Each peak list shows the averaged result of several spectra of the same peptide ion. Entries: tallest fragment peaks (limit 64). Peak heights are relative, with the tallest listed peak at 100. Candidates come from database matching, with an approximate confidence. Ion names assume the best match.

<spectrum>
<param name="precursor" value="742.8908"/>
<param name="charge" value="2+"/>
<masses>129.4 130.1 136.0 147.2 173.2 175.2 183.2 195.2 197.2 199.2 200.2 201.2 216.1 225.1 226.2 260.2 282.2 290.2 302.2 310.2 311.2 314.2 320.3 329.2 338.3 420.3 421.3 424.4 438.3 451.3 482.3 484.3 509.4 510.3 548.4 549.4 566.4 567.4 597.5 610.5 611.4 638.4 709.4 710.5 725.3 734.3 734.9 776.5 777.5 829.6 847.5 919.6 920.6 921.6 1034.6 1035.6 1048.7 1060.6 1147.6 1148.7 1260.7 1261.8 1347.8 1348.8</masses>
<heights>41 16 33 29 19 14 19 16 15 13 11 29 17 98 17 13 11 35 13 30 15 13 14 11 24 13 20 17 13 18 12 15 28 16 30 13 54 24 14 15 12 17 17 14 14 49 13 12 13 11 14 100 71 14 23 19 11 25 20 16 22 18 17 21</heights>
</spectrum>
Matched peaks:
147.2 → y1 +K
438.3 → y3 +QY
509.4 → y4 +A
638.4 → y5 +E
709.4 → y6 +A
919.6 → y8 +PL
1034.6 → y9 +D
1147.6 → y10 +L
1260.7 → y11 +L
1347.8 → y12 +S
225.1 → b2 +HS
338.3 → b3 +L
451.3 → b4 +L
566.4 → b5 +D
776.5 → b7 +PL
847.5 → b8 +A
424.4 → b8^2
420.3 → y3-H2O
421.3 → y3-NH3
320.3 → b3-H2O
548.4 → b5-H2O
197.2 → a2
310.2 → y2 or a3
734.3 → precursor-H2O^2
136.0 → imm Y
549.4 → b5-H2O 13C
567.4 → b5 13C
920.6 → y8 13C
1035.6 → y9 13C
1148.7 → y10 13C
1261.8 → y11 13C
Match: HSLLDPLAEAQYK
Est. probability: 99%
Modified residues: none
Chemical formula: C67H105N17O21
Matched intensity: 62%
Backbone bonds with an ion: 10 of 12
Order not fixed by the main ion series: P6-L7, Q11-Y12

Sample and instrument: Species sampled: Zea mays. Frag. method: HCD. Expect fragment mass errors of up to 0.5 m/z.